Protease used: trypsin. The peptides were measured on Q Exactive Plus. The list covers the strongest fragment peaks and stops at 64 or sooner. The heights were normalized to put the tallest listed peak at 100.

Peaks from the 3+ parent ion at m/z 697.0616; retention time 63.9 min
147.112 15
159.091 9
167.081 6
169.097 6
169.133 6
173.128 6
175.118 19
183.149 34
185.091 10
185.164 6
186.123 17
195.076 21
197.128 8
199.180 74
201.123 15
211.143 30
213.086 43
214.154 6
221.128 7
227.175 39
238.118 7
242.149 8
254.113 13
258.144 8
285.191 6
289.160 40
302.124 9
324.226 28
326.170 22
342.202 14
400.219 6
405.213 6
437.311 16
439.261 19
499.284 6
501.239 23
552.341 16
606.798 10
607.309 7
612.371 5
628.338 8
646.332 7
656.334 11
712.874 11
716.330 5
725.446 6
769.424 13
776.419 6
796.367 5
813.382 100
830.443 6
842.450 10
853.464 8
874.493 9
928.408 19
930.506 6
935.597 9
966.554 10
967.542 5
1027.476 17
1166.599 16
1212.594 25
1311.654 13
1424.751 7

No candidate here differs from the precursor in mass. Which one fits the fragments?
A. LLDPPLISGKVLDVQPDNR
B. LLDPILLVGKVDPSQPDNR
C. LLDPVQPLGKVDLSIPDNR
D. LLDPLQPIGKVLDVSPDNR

The answer is LLDPILLVGKVDPSQPDNR, option B. Matched b and y ions per candidate: 7 for A, 18 for B, 8 for C and 9 for D.

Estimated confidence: 99%
Matched peaks: [(813.38, "y7"), (199.18, "a2"), (213.09, "internal DP"), (289.16, "y2"), (227.18, "b2"), (183.15, "internal PI-CO"), (211.14, "internal PI"), (324.23, "internal PIL"), (1212.59, "y11"), (501.24, "y4"), (326.17, "internal LDP"), (175.12, "y1"), (928.41, "y8"), (1027.48, "y9"), (186.12, "internal GK"), (437.31, "internal PILL"), (552.34, "b5"), (342.20, "b3"), (769.42, "y14²⁺"), (1311.65, "y12"), (656.33, "y12²⁺"), (712.87, "y13²⁺"), (185.09, "internal PS"), (606.80, "y11²⁺"), (874.49, "y16²⁺"), (1424.75, "y13"), (167.08, "internal PS-H2O"), (285.19, "internal VGK"), (400.22, "internal GKVD"), (716.33, "y6")]